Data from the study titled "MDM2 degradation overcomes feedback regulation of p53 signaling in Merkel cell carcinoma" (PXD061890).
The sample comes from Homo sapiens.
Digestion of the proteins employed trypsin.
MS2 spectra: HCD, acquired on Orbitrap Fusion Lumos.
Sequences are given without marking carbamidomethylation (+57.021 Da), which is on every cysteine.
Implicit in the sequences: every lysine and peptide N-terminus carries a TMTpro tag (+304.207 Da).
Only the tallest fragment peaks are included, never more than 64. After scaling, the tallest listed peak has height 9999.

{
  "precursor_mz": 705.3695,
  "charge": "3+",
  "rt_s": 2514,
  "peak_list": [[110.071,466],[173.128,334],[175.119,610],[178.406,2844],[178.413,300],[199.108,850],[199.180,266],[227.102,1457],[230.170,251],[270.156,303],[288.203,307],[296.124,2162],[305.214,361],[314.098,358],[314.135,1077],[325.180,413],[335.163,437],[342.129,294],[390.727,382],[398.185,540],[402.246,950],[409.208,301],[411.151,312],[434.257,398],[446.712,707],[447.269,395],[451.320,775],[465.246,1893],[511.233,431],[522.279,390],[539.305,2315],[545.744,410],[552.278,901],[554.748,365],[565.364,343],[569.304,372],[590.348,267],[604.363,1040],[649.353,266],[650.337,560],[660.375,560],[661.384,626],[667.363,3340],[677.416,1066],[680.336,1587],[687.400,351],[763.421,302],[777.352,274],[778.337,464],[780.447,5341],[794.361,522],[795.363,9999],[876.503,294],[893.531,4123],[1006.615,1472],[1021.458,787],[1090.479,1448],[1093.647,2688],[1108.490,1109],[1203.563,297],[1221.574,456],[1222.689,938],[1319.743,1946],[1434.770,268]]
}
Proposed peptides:
* CSQDPESLLLQHNLR | almost certain, 99%
Mods: only the fixed ones
Molecular formula: C83[13C]7H149N25[15N]2O29S
Mass error: -2.1 ppm
Matched intensity: 79%
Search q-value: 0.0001
Source protein: Signal transducer and activator of transcription 2 (STAT2, P52630)
Precursor neutral mass: 2113.087 Da
Interpreted peaks: H immonium = 110.071; y1 = 175.119; int. PE-CO = 199.108; int. PE = 227.102; y4^2+ = 270.156; y2 = 288.203; int. PES-H2O = 296.124; tag ion = 305.214; int. PES = 314.135; int. DPE = 342.129; y6^2+ = 390.727; y3 = 402.246; y7^2+ = 447.269; b1 = 465.246; y4-NH3 = 522.279; y4 = 539.305; b2 = 552.278; y5-NH3 = 650.337; y11^2+ = 660.375; y5 = 667.363; b3 = 680.336; y6-NH3 = 763.421; b4-H2O = 777.352; b4-NH3 = 778.337; y6 = 780.447; b4 = 795.363; y7-NH3 = 876.503; y7 = 893.531; y8 = 1006.615; b6 = 1021.458; b7-H2O = 1090.479; y9 = 1093.647; b7 = 1108.490; b8-H2O = 1203.563; b8 = 1221.574; y10 = 1222.689; y11 = 1319.743; y12 = 1434.770